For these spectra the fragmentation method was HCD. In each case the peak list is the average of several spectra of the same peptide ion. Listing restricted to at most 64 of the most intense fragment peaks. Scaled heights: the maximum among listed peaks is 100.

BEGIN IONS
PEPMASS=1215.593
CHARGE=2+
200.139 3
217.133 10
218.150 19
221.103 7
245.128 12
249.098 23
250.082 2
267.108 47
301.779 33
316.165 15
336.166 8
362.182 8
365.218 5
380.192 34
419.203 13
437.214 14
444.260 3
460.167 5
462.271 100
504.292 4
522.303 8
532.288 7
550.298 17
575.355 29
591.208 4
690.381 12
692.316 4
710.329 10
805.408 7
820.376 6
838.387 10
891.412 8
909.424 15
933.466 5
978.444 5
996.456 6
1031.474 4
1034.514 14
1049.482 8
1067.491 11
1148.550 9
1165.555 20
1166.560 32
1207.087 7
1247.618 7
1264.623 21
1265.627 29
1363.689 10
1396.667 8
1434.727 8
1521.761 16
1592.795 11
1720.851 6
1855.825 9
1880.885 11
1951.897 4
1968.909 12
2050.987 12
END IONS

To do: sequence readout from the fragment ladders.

Neutral precursor mass: 2429.171 Da, from m/z 1215.593 at charge 2+.

With water plus a proton (19.018) as the starting point, the y ladder from the C-terminus reads:
y2 218.150: +199.132 = tentatively A + K, order unknown
y3 365.218: +147.068 = F
y4 462.271: +97.053 = P
y5 575.355: +113.084 = L/I
y6 690.381: +115.026 = D
y7 805.408: +115.027 = D
y8 933.466: +128.058 = Q
y9 1034.514: +101.048 = T
y10 1165.555: +131.041 = M
y11 1264.623: +99.068 = V
y12 1363.689: +99.066 = V
y13 1434.727: +71.038 = A
y14 1521.761: +87.034 = S
y15 1592.795: +71.034 = A
y16 1720.851: +128.056 = Q
y? 1880.885: +160.034 = tentatively C + G, order unknown
y? 2050.987: +170.102 = tentatively A + V, or G + L/I, order unknown
MH+ - last y ion: 379.19 = a gap (residues unknown)

Start at 1.007 (a proton) and follow the b series from the N-terminus:
b2 267.108: +266.101 = tentatively E + H, order unknown
b3 380.192: +113.084 = L/I
b4 437.214: +57.022 = G
b5 550.298: +113.084 = L/I
b? 710.329: +160.031 = tentatively C + G, order unknown
b? 838.387: +128.058 = Q
b? 909.424: +71.037 = A
b? 996.456: +87.032 = S
b? 1067.491: +71.035 = A
b? 1166.560: +99.069 = V
b? 1265.627: +99.067 = V
b? 1396.667: +131.040 = M
b? 1855.825: +459.158 = a gap (residues unknown)
b? 1968.909: +113.084 = L/I

The steps fix {266.101}LGL{160.031}QASAVVMTQDDLPF{199.132}, where a mass stands for residues that they leave open. L is written for L/I.

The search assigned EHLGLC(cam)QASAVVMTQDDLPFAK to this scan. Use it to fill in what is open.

EH accounts for the 266.101 gap (calc. 266.102).
C(cam) accounts for the 160.031 gap (calc. 160.031).
AK accounts for the 199.132 gap (calc. 199.132).
The whole peptide comes to 2429.172 Da, against 2429.171 measured.

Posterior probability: 0.99
Fragment annotation: [(200.139, "y2-H2O"), (217.133, "int. PF-CO"), (218.150, "y2"), (245.128, "int. PF"), (249.098, "b2-H2O"), (267.108, "b2"), (316.165, "int. PFA"), (362.182, "b3-H2O"), (365.218, "y3"), (380.192, "b3"), (419.203, "b4-H2O"), (437.214, "b4"), (444.260, "y4-H2O"), (460.167, "int. TQDD"), (462.271, "y4"), (522.303, "a5"), (532.288, "b5-H2O"), (550.298, "b5"), (575.355, "y5"), (690.381, "y6"), (692.316, "b6-H2O"), (710.329, "b6"), (805.408, "y7"), (820.376, "b7-H2O"), (838.387, "b7"), (891.412, "b8-H2O"), (909.424, "b8"), (933.466, "y8"), (978.444, "b9-H2O"), (996.456, "b9"), (1034.514, "y9"), (1049.482, "b10-H2O"), (1067.491, "b10"), (1148.550, "b11-H2O"), (1165.555, "y10"), (1166.560, "b11"), (1207.087, "p-NH3^2"), (1247.618, "b12-H2O"), (1264.623, "y11"), (1265.627, "b12"), (1363.689, "y12"), (1396.667, "b13"), (1434.727, "y13"), (1521.761, "y14"), (1592.795, "y15"), (1720.851, "y16"), (1855.825, "b17"), (1880.885, "y17"), (1951.897, "b18-NH3"), (1968.909, "b18"), (2050.987, "y19")]